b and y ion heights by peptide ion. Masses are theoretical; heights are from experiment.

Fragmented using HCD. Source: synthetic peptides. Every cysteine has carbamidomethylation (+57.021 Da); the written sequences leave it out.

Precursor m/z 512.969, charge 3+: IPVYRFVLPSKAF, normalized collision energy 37
166.086 92 y1
183.113 2 y3++
211.144 23 b2
237.123 40 y2
275.155 32 y5++
310.213 2 b3
331.697 3 y6++
365.218 39 y3
381.231 2 y7++
388.726 6 b6++
438.261 31 b7++
452.250 16 y4
532.816 3 y9++
549.303 68 y5
586.845 1 b10++
614.348 14 y10++
629.377 1 b5
662.387 11 y6
663.882 11 y11++
686.411 1 b12++
712.408 6 y12++
761.456 7 y7
776.445 3 b6
875.514 100 b7
988.598 3 b8
1064.625 1 y9
1172.683 1 b10
1227.688 2 y10
1326.757 1 y11

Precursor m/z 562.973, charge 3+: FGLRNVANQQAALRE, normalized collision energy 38
148.060 5 y1
205.097 7 b2
244.645 1 y4++
294.666 2 b5++
304.162 14 y2
318.181 1 b3
344.200 6 b6++
379.719 3 b7++
408.222 1 y7++
417.246 24 y3
436.741 7 b8++
474.282 9 b4
488.283 60 y4
500.762 7 y9++
500.770 7 b9++
559.320 100 y5
564.799 1 b10++
588.325 19 b5
600.318 1 b11++
685.368 1 y12++
687.378 61 y6
687.394 61 b6
741.910 2 y13++
758.431 34 b7
770.421 5 y14++
770.429 5 b14++
815.437 9 y7
872.474 24 b8
929.480 7 y8
1000.517 8 y9
1000.532 8 b9

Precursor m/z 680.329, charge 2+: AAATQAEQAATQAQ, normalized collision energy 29
143.081 13 b2
147.076 100 y1
214.119 14 b3
218.114 90 y2
315.166 13 b4
346.172 14 y3
443.225 25 b5
447.220 20 y4
514.262 16 b6
518.257 9 y5
589.294 9 y6
643.305 13 b7
717.353 6 y7
771.363 23 b8
842.400 27 b9
846.395 1 y8
913.437 16 b10
917.432 1 y9
1014.485 5 b11
1045.491 1 y10
1142.544 3 b12
1213.581 6 b13

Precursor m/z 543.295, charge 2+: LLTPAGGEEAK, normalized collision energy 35
147.113 19 y1
218.150 16 y2
227.175 88 b2
328.223 21 b3
347.193 5 y3
379.688 95 y8++
430.211 30 y9++
476.235 3 y4
533.257 5 y5
590.278 36 y6
661.315 35 y7
758.368 100 y8
859.416 40 y9
972.500 4 y10

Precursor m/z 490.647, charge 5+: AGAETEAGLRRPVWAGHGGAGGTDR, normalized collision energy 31
129.066 53 b2
175.119 41 y1
200.103 7 b3
391.194 7 y3
414.191 8 y9++
414.199 8 y13+++
448.215 21 y4
505.237 74 y5
576.274 30 y6
588.312 6 y17+++
605.320 6 b12++
606.312 17 b18+++
607.319 6 y18+++
625.319 20 b19+++
630.998 6 y19+++
633.295 48 y7
669.321 9 y14++
674.012 8 y20+++
690.317 100 y8
707.695 22 y21+++
747.894 42 b14++
750.709 20 y22+++

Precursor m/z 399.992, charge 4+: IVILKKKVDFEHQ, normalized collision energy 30
147.076 40 y1
213.160 40 b2
284.135 25 y2
326.244 4 b3
386.880 2 y9+++
413.178 5 y3
424.575 14 y10+++
451.722 4 y7++
462.270 42 y11+++
495.293 59 y12+++
515.769 24 y8++
560.246 19 y4
579.817 48 y9++
636.359 100 y10++
675.273 19 y5
692.901 24 y11++
774.342 18 y6
902.437 17 y7
1030.532 14 y8

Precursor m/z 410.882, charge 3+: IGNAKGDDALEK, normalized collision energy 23
147.113 2 y1
171.113 3 b2
195.123 1 y3++
230.642 1 y4++
242.648 1 b5++
276.155 1 y2
285.156 1 b3
288.155 1 y5++
328.672 1 b7++
356.193 1 b4
374.180 1 y7++
386.185 1 b8++
389.239 1 y3
421.704 1 b9++
438.227 2 y8++
460.277 2 y4
473.746 3 y9++
484.288 1 b5
530.767 17 y10++
542.767 1 b11++
559.278 100 y11++
575.304 1 y5
656.336 1 b7
690.330 1 y6
747.352 4 y7
771.363 1 b8
842.400 1 b9
875.447 1 y8
946.484 1 y9
955.484 1 b10